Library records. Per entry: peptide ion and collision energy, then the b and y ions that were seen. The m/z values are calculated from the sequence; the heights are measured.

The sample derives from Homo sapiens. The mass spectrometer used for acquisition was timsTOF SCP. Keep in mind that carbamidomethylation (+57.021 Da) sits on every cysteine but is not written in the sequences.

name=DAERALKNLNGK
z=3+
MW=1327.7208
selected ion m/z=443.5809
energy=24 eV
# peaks
204.134[52] y2
318.177[60] y3
337.203[52] y6(2+)
392.719[67] b7(2+)
431.261[64] y4
449.741[59] b8(2+)
472.215[93] b4
543.252[68] b5
545.304[65] y5
607.354[44] y11(2+)
656.336[100] b6
784.431[42] b7

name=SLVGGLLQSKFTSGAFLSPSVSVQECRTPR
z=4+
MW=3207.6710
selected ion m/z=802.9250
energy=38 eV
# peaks
201.123[53] b2
300.192[25] b3
345.179[27] y5(2+)
373.219[75] y3
414.235[48] b5
473.730[41] y7(2+)
523.264[38] y8(2+)
527.319[26] b6
566.780[33] y9(2+)
616.314[7] y10(2+)
640.403[17] b7
659.830[85] y11(2+)
659.872[49] b13(2+)
688.383[42] b14(2+)
689.351[38] y5
708.357[42] y12(2+)
723.901[60] b15(2+)
751.873[100] y13(2+)
768.461[26] b8
797.435[45] b16(2+)
808.415[69] y14(2+)
855.493[18] b9
881.949[35] y15(2+)
917.467[36] y16(2+)
945.978[76] y17(2+)
946.020[30] b19(2+)
989.494[89] y18(2+)
989.536[25] b20(2+)
1040.018[38] y19(2+)
1113.552[23] y20(2+)
1130.657[20] b11
1132.553[40] y9
1340.686[39] b26(2+)

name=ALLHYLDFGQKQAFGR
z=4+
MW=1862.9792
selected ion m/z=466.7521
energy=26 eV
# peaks
232.140[63] y2
379.209[51] y3
446.243[50] y8(2+)
450.246[100] y4
519.778[40] y9(2+)
577.291[70] y10(2+)
578.305[68] y5
579.801[39] b10(2+)
598.335[60] b5
633.833[78] y11(2+)
706.399[50] y6
715.365[85] y12(2+)
783.894[56] y13(2+)
826.446[27] b7
834.458[42] y7
891.480[41] y8
973.514[44] b8
1038.548[39] y9

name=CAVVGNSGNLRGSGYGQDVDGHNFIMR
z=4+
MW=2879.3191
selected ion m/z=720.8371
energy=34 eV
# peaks
232.075[20] b2
306.159[21] y2
331.143[100] b3
409.211[35] y6(2+)
419.243[41] y3
566.312[42] y4
776.354[30] y13(2+)
874.435[48] y7
1203.557[28] y10

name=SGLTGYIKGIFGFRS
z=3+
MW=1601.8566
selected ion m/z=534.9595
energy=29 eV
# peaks
439.243[91] b9(2+)
456.259[85] y8(2+)
466.241[67] y4
512.801[69] y9(2+)
613.309[96] y5
622.843[66] y11(2+)
673.367[60] y12(2+)
726.393[38] y6
729.909[27] y13(2+)
758.420[66] y14(2+)
783.415[100] y7
877.478[12] b9
911.510[61] y8
1515.832[11] y14

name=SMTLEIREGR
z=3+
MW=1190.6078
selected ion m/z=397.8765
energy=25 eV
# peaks
232.140[32] y2
315.688[58] y5(2+)
361.183[27] y3
380.209[61] y6(2+)
436.751[66] y7(2+)
487.275[100] y8(2+)
509.255[25] b9(2+)
517.284[13] y4
552.795[52] y9(2+)
630.368[28] y5
759.411[14] y6
872.495[14] y7

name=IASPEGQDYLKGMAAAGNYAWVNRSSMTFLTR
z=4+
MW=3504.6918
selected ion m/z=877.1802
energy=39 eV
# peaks
369.213[11] b4
389.251[100] y3
498.256[73] b5
555.277[76] b6
606.811[56] y10(2+)
630.317[76] b12(2+)
637.367[83] y5
731.356[74] b14(2+)
749.385[63] y12(2+)
784.904[67] y13(2+)
798.363[11] b8
866.435[57] y14(2+)
923.457[57] y15(2+)
942.471[90] y8
951.968[27] y16(2+)
987.486[32] y17(2+)
1023.005[38] y18(2+)
1058.523[45] y19(2+)

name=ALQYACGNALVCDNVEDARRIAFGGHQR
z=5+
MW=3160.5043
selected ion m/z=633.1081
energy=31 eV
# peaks
313.187[81] b3
476.250[39] b4
521.289[63] y9(2+)
547.287[65] b5
554.279[57] y5
599.339[75] y10(2+)
634.858[18] y11(2+)
692.371[36] y12(2+)
701.348[100] y6
707.318[58] b6
772.385[43] y7
878.383[18] b8
949.420[9] b9

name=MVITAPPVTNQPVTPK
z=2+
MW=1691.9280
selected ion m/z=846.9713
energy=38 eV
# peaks
231.116[75] b2
244.166[87] y2
344.200[60] b3
345.213[64] y3
444.282[28] y4
445.248[42] b4
516.285[100] b5
541.334[54] y5
613.338[27] b6
710.391[38] b7
783.436[69] y7
884.484[27] y8
983.552[45] y9
1080.605[49] y10
1177.658[40] y11
1248.695[27] y12
1349.742[24] y13

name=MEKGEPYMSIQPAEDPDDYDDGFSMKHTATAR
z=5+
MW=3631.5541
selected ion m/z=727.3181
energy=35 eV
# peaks
246.156[34] y2
261.090[50] b2
328.677[53] y6(2+)
336.655[24] b6(2+)
347.204[50] y3
389.185[23] b3
392.725[44] y7(2+)
418.241[91] y4
446.207[15] b4
458.245[45] y8(2+)
501.761[75] y9(2+)
519.289[64] y5
527.223[89] b9(2+)
575.249[83] b5
575.295[50] y10(2+)
603.806[84] y11(2+)
647.794[55] b11(2+)
656.347[100] y6
661.320[79] y12(2+)
672.302[13] b6
718.833[21] y13(2+)
784.442[23] y7
800.365[77] y14(2+)
835.365[17] b7
857.878[61] y15(2+)
915.392[42] y16(2+)
915.483[24] y8
963.918[66] y17(2+)
966.406[33] b8
1002.515[46] y9
1021.431[30] y18(2+)
1053.438[15] b9
1085.953[52] y19(2+)
1166.522[39] b10
1206.605[15] y11
1294.581[18] b11

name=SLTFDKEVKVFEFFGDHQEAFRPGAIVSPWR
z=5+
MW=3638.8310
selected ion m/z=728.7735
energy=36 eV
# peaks
201.123[100] b2
302.171[50] b3
361.198[55] y2
449.239[49] b4
458.251[59] y3
545.283[86] y4
574.322[52] b10(2+)
643.362[52] y11(2+)
644.352[21] y5
647.856[78] b11(2+)
678.880[48] y12(2+)
692.361[48] b6
743.402[38] y13(2+)
807.431[49] y14(2+)
821.404[18] b7
875.960[33] y15(2+)
885.494[18] y8
961.985[30] y17(2+)
982.547[28] y9
1035.519[58] y18(2+)
1048.567[8] b9
1247.109[74] y21(2+)
1360.690[18] y23(2+)